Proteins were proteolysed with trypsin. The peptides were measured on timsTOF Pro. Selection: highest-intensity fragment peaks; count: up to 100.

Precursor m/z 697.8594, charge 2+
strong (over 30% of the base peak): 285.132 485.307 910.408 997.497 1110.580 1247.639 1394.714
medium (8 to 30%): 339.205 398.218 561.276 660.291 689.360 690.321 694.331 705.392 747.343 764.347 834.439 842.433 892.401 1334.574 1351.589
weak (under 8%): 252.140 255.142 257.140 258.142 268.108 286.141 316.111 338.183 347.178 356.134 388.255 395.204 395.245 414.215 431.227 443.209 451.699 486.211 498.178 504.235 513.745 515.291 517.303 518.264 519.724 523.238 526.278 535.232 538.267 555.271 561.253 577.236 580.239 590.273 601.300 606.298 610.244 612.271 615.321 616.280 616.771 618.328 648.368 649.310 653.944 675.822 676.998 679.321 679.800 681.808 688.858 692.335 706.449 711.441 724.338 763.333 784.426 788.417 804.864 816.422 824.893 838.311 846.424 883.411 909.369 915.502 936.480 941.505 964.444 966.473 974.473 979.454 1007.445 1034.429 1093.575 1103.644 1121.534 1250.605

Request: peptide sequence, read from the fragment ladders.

The precursor, m/z 697.8594 with charge state 2+, has neutral mass 1393.704 Da.

From the C-terminus, the y series, with water plus one proton (19.018) as its origin:
y(n) 388.255: +369.237 = a gap of unknown composition
y(n) 485.307: +97.052 = P
y(n) 648.368: +163.061 = Y
y(n) 705.392: +57.024 = G
y(n) 834.439: +129.047 = E
y(n) 997.497: +163.058 = Y
y(n) 1110.580: +113.083 = L/I
y(n) 1247.639: +137.059 = H
Interval from the last y ion to the full peptide (MH+): 147.07 = F

With a proton (1.007) as the starting point, the b ladder from the N-terminus reads:
b2 285.132: +284.125 = maybe F + H; order not shown
b3 398.218: +113.086 = L/I
b4 561.276: +163.058 = Y
b5 690.321: +129.045 = E
b6 747.343: +57.022 = G
b7 910.408: +163.065 = Y

That gives FHLYEGYP[369.237 Da]; these steps do not settle the rest. L is written for L/I.

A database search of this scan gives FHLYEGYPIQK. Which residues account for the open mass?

IQK accounts for the 369.237 gap (calc. 369.238).
Peptide mass: 1393.703 Da (calculated).

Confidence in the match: confident, 99%
Fragment assignments: y3 +IQK (388.255) | y4 +P (485.307) | y5 +Y (648.368) | y6 +G (705.392) | y7 +E (834.439) | y8 +Y (997.497) | y9 +L (1110.580) | y10 +H (1247.639) | b2 +FH (285.132) | b3 +L (398.218) | b4 +Y (561.276) | b5 +E (690.321) | b6 +G (747.343) | b7 +Y (910.408) | b8^2 +P (504.235) | y2-17 (258.142) | y7-18 (816.422) | y10-18^2 (615.321) | b7-18 (892.401) | a2 (257.140) | precursor-18^2 (688.858) | precursor (1394.714) | internal HLY (414.215) | internal GYPI (431.227)